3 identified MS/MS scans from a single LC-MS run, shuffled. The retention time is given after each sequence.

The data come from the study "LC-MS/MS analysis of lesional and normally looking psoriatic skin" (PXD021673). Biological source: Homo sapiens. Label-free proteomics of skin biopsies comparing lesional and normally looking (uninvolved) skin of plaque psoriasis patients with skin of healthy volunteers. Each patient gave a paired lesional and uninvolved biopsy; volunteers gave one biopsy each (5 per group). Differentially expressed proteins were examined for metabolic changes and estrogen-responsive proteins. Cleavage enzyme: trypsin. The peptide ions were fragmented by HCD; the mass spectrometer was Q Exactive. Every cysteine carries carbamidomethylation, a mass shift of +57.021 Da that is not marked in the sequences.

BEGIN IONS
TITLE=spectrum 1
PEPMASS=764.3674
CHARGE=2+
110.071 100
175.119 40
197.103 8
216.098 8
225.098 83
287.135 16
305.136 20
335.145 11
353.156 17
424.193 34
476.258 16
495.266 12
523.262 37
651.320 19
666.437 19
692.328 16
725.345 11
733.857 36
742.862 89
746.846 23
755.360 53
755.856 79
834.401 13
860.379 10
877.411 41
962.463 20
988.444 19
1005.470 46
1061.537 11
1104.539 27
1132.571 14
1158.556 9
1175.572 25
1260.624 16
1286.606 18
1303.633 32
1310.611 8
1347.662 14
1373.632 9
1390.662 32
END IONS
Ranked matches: {"HSQAVQGQSEGSR(cit)R": "very likely"}
Peak identities: 110.071 -> immonium H | 175.119 -> y1 | 197.103 -> a2 | 216.098 -> SQ internal | 225.098 -> b2 | 287.135 -> SQA internal | 335.145 -> b3-H2O | 353.156 -> b3 | 424.193 -> b4 | 476.258 -> y4 | 495.266 -> a5 | 523.262 -> b5 | 651.320 -> b6 | 692.328 -> y6 | 755.360 -> parent-H2O++ | 755.856 -> parent-NH3++ | 860.379 -> y8-NH3 | 877.411 -> y8 | 988.444 -> y9-NH3 | 1005.470 -> y9 | 1104.539 -> y10 | 1158.556 -> y11-NH3 | 1175.572 -> y11 | 1286.606 -> y12-NH3 | 1303.633 -> y12 | 1373.632 -> y13-NH3 | 1390.662 -> y13
RT: 18.4 min

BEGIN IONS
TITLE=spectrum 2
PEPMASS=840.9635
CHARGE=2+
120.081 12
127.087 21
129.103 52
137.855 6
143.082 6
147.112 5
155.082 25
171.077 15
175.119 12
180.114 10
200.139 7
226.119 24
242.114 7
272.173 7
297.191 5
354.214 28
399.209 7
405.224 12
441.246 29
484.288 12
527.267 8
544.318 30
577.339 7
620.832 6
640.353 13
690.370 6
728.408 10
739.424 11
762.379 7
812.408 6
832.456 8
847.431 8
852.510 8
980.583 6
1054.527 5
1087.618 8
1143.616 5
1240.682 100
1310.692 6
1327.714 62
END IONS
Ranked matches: {"GPAKSPYQLVLQHSR": "near certain"}
Peak identities: 127.087 -> a2 | 155.082 -> b2 | 175.119 -> y1 | 200.139 -> AK internal | 226.119 -> b3 | 297.191 -> PAK internal | 354.214 -> b4 | 399.209 -> y3 | 441.246 -> b5 | 527.267 -> y4 | 640.353 -> y5 | 728.408 -> y12++ | 739.424 -> y6 | 832.456 -> parent-NH3++ | 852.510 -> y7 | 1240.682 -> y10 | 1310.692 -> y11-NH3 | 1327.714 -> y11
RT: 44.7 min

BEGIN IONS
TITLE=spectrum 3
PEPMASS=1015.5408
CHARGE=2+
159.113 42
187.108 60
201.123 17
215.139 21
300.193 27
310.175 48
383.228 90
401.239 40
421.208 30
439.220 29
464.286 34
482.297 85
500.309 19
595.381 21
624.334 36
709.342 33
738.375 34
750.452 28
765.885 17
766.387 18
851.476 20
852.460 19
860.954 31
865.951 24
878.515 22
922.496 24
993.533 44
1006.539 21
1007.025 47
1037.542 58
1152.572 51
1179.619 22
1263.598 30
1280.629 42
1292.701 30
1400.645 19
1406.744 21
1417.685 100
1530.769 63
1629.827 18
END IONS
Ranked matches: {"SVLTVLHQDWLNGKEYK": "near certain"}
Peak identities: 159.113 -> a2 | 187.108 -> b2 | 201.123 -> TV internal | 215.139 -> LT internal | 300.193 -> b3 | 310.175 -> y2 | 383.228 -> b4-H2O | 401.239 -> b4 | 421.208 -> y3-H2O | 439.220 -> y3 | 482.297 -> b5-H2O | 500.309 -> b5 | 595.381 -> b6-H2O | 624.334 -> y5 | 709.342 -> y11++ | 738.375 -> y6 | 750.452 -> b7 | 765.885 -> y12++ | 766.387 -> y12++ isotope | 851.476 -> y7 | 860.954 -> b15++ | 865.951 -> y14++ | 878.515 -> b8 | 922.496 -> y15++ | 993.533 -> b9 | 1006.539 -> parent-H2O++ | 1007.025 -> parent-NH3++ | 1037.542 -> y8 | 1152.572 -> y9 | 1179.619 -> b10 | 1263.598 -> y10-NH3 | 1280.629 -> y10 | 1292.701 -> b11 | 1400.645 -> y11-NH3 | 1406.744 -> b12 | 1417.685 -> y11 | 1530.769 -> y12 | 1629.827 -> y13
RT: 60.2 min